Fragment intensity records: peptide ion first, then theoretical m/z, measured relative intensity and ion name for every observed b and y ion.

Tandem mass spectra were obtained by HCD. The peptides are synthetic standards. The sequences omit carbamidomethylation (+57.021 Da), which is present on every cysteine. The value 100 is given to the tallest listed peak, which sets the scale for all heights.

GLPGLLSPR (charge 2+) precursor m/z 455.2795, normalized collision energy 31
x:171.113; int:8; id:b2
x:175.119; int:13; id:y1
x:268.166; int:15; id:b3
x:272.172; int:11; id:y2
x:293.190; int:1; id:y5^2+
x:321.700; int:1; id:y6^2+
x:325.187; int:3; id:b4
x:359.204; int:22; id:y3
x:370.227; int:100; id:y7^2+
x:438.271; int:6; id:b5
x:472.288; int:18; id:y4
x:585.372; int:16; id:y5
x:638.387; int:1; id:b7
x:642.393; int:48; id:y6
x:739.446; int:28; id:y7

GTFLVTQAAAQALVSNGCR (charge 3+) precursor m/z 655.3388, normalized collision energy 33
x:175.119; int:59; id:y1
x:306.145; int:24; id:b3
x:346.661; int:7; id:y6^2+
x:392.171; int:15; id:y3
x:419.229; int:21; id:b4
x:506.214; int:26; id:y4
x:518.297; int:17; id:b5
x:593.246; int:100; id:y5
x:692.314; int:90; id:y6
x:805.398; int:50; id:y7
x:818.441; int:8; id:b8
x:876.436; int:44; id:y8
x:889.478; int:7; id:b9
x:1004.494; int:14; id:y9
x:1075.531; int:21; id:y10
x:1146.568; int:20; id:y11
x:1217.606; int:11; id:y12

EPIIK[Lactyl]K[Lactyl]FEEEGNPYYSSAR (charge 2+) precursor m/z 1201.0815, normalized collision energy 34
x:175.119; int:59; id:y1
x:227.103; int:22; id:b2
x:333.188; int:9; id:y3
x:340.187; int:23; id:b3
x:420.220; int:44; id:y4
x:453.271; int:13; id:b4
x:583.283; int:24; id:y5
x:653.387; int:12; id:b5
x:843.400; int:91; id:y7
x:1014.464; int:56; id:y9
x:1143.506; int:26; id:y10
x:1272.549; int:47; id:y11
x:1401.592; int:51; id:y12
x:1548.660; int:100; id:y13
x:1748.776; int:65; id:y14
x:1948.892; int:27; id:y15